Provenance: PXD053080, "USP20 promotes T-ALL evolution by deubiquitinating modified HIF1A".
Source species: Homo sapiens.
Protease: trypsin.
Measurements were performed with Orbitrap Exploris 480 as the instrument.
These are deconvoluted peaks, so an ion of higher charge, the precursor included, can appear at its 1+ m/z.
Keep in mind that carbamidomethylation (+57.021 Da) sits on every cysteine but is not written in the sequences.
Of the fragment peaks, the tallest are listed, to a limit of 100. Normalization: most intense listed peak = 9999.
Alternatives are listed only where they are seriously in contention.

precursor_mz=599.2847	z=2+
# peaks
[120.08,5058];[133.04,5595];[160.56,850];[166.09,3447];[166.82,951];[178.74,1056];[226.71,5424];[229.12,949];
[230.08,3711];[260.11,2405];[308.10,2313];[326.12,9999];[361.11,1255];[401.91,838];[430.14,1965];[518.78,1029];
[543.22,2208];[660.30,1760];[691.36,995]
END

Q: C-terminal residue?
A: It is phenylalanine (F).

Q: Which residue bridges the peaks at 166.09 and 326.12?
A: A residue mass of 160.03, that of cysteine (C) with carbamidomethylation, matches the observed gap of 160.03.

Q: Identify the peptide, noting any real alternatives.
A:
#1 DNMSIVLVCF [0.99]

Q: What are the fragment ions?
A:
| m/z | ion |
|---|---|
| 120.08 | imm(F) |
| 133.04 | imm(C(cam)) |
| 166.09 | y1 |
| 230.08 | b2 |
| 260.11 | internal VC |
| 308.10 | y2-H2O |
| 326.12 | y2 |
| 361.11 | b3 |
| 430.14 | b4-H2O |
| 543.22 | b5-H2O |
| 660.30 | b6 |

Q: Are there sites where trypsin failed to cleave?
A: Missed cleavages: none.